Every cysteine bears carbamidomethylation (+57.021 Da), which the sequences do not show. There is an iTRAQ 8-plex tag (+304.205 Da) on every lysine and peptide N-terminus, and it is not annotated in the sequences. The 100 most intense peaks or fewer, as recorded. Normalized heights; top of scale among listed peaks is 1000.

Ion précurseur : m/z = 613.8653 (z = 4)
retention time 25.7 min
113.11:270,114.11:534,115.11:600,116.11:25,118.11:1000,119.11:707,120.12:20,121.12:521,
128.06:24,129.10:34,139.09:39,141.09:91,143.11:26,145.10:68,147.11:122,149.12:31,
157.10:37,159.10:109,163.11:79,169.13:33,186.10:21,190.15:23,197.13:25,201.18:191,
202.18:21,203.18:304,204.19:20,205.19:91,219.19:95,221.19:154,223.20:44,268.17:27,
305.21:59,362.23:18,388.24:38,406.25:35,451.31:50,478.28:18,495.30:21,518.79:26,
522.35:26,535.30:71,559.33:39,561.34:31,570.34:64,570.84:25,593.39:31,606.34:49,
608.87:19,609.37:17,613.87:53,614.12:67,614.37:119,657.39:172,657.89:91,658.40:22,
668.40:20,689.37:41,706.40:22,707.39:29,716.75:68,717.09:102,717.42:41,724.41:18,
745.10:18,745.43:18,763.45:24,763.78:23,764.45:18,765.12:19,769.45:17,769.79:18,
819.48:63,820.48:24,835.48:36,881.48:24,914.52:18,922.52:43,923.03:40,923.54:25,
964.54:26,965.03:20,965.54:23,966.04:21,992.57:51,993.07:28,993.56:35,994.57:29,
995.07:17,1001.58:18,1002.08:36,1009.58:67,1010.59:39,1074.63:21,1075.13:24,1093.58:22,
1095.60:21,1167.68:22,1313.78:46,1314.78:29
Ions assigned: 118.11 reporter | 119.11 reporter | 115.11 reporter | 114.11 reporter | 121.12 reporter | 113.11 reporter | 657.39 y10++ | 657.89 y10++ 13C | 535.30 b2 | 570.34 b5++ | 819.48 y5 | 305.21 tag ion | 992.57 b14-H2O++ | 451.31 y1 | 606.34 b3 | 1313.78 y10 | 689.37 b4-H2O | 559.33 y8++ | 1002.08 b14++ 13C | 406.25 b1 | 593.39 y3 | 561.34 b5-H2O++ | 1314.78 y10 13C | 707.39 b4 | 993.07 b14-H2O++ 13C | 268.17 internal PVA | 522.35 y2 | 116.11 reporter | 570.84 b5++ 13C | 820.48 y5 13C | 658.40 y10++ 13C2 | 495.30 internal PVAAR | 120.12 reporter | 668.40 b7++ | 608.87 y9++ | 1001.58 b14++ | 609.37 y9++ 13C
Sequence: TEATKPVAARPEAAK - 90%
Modified residues: only the fixed ones; Elemental formula: C87[13C]21H186N29[15N]3O31; Theoretical neutral mass: 2451.4577 Da; Precursor mass error: -10.4 ppm; Bond coverage: 11 of 14; Source protein: Collagen alpha-3(VI) chain (A0A8C2RV80); Protein's organism: Capra hircus; Order taken from the database: A8-R10, P11-E12

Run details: Species: Capra hircus. Experimental condition: strain: Anhui white goat; material: ovary; itraq mix: prepubertal and pubertal ovaries. The protease here was trypsin. What were the spectra measured on? Q Exactive HF.